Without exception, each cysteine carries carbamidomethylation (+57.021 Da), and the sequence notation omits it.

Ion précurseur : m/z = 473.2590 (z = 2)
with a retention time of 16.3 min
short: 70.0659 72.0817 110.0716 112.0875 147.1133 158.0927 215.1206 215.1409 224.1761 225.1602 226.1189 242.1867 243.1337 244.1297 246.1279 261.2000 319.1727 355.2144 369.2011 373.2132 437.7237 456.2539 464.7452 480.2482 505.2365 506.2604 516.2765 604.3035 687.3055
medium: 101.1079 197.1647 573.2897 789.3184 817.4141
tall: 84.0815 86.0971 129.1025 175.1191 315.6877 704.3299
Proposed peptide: KLMGFGHR, 0.99
Calculated mass: 944.5014 Da | Precursor error: +2.1 ppm | Share of listed intensity explained: 55% | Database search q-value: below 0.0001 | Source protein: Citrate synthase (gltA, Q0RUE9) | Protein positions: 303-310 | Observed mass: 944.503 Da
Annotated peaks: 84.08: immonium K-NH3 | 86.10: immonium L/I | 101.11: a1 | 110.07: immonium H | 112.09: immonium R-NH3 | 158.09: y1-NH3 | 175.12: y1 | 224.18: b2-H2O | 225.16: b2-NH3 | 242.19: b2 | 355.21: b3-H2O | 369.20: y3 | 464.75: p-NH3++ | 573.29: y5 | 687.31: y6-NH3 | 704.33: y6 | 817.41: y7

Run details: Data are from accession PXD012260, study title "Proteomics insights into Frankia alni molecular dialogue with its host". The sample under study is from Frankia alni ACN14a. Recorded for this sample: strain: ACN14a. The protein sample was treated with trypsin for digestion. Data were collected on Q Exactive.